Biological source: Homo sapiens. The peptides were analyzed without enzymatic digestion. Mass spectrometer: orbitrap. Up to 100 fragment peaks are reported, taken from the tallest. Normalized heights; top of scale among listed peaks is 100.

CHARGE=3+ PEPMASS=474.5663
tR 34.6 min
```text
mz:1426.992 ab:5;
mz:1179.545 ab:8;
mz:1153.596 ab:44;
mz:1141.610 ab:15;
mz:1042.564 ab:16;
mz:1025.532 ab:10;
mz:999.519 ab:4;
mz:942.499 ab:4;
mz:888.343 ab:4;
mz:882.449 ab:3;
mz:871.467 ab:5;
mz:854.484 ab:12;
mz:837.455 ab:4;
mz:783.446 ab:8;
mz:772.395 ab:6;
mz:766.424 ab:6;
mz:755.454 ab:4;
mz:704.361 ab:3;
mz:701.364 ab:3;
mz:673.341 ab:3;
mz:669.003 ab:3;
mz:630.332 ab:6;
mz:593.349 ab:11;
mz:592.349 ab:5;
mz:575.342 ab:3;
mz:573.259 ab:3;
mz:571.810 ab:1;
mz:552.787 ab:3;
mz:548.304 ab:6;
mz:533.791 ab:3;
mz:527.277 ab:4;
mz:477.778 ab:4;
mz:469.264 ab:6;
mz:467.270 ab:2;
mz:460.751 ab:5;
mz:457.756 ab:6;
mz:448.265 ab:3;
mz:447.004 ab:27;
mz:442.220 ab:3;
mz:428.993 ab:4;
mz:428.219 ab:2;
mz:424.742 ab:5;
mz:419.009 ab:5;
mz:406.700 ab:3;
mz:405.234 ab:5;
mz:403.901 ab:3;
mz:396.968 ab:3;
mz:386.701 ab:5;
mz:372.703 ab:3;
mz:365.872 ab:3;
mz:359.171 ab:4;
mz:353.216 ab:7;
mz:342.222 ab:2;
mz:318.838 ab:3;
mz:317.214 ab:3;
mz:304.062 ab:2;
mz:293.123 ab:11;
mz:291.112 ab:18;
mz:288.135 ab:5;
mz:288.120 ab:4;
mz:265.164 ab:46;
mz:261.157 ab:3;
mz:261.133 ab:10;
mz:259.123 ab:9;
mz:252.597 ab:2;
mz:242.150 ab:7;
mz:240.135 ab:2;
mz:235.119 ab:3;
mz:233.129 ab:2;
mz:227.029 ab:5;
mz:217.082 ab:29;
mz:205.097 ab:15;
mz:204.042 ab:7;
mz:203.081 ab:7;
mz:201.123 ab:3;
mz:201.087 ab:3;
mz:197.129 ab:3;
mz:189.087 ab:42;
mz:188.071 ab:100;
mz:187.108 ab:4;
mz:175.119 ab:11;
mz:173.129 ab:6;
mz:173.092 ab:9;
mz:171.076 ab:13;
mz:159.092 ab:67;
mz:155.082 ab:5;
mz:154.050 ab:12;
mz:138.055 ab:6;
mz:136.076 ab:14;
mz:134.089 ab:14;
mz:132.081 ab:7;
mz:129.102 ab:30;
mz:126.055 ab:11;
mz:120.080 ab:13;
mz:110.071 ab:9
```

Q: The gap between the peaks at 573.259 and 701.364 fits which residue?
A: Subtraction gives 128.105, which matches the residue mass of lysine (K) (128.095).

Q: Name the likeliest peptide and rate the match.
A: SEAERKAVQAM[Oxidation]W
Match probability: 99%

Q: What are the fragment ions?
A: imm(W) = 159.092 | a2 = 189.087 | y1 = 205.097 | b2 = 217.082 | b3 = 288.120 | y2-CH4SO = 288.135 | y3-CH4SO = 359.171 | b7^2+ = 386.701 | b10-NH3^2+ = 527.277 | b5 = 573.259 | b6 = 701.364 | b7 = 772.395 | b8 = 871.467 | b9 = 999.519 | y10-CH4SO = 1141.610 | b11-CH4SO = 1153.596